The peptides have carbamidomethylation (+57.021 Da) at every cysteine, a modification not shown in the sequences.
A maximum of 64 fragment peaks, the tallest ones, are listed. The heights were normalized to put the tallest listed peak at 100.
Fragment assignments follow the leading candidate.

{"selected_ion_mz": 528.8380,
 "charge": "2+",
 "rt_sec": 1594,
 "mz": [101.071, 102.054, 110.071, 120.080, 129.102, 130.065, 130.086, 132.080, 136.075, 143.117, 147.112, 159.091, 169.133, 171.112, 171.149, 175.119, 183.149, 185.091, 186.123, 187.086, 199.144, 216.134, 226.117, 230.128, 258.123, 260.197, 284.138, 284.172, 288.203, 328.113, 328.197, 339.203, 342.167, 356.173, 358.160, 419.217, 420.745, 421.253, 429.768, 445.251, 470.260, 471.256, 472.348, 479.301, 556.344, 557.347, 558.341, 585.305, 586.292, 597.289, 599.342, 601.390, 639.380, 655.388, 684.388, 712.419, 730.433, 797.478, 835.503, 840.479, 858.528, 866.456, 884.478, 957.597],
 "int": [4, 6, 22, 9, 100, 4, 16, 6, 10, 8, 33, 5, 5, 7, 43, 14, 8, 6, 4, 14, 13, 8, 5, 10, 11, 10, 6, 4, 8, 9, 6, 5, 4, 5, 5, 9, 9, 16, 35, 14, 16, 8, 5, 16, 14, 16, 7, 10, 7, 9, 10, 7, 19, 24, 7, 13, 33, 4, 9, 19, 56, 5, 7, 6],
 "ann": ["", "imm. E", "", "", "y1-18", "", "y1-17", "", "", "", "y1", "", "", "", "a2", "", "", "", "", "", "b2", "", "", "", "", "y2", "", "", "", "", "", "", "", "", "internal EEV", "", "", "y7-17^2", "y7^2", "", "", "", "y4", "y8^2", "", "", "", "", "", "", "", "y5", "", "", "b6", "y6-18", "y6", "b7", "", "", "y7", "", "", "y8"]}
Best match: VVKEEVLLK [very high]
Modified residues: none; Molecular formula: C49H89N11O14; Monoisotopic mass: 1055.6590 Da; Error: +2.3 ppm; Share of listed intensity explained: 50%; Cleavages seen: 8 of 8; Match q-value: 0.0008

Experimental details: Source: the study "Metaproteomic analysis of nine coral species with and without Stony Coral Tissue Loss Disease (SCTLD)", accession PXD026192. Metaproteomic survey of the coral holobiont in nine reef-building coral species sampled as apparently healthy colonies or colonies with Stony Coral Tissue Loss Disease (SCTLD), to find molecular traits of disease progression shared across species. The runs here cover six species. The sample: organism: Meandrina meandrites; material: coral nubbin (tissue with skeleton). Protease used: trypsin. The instrument was Orbitrap Fusion Lumos.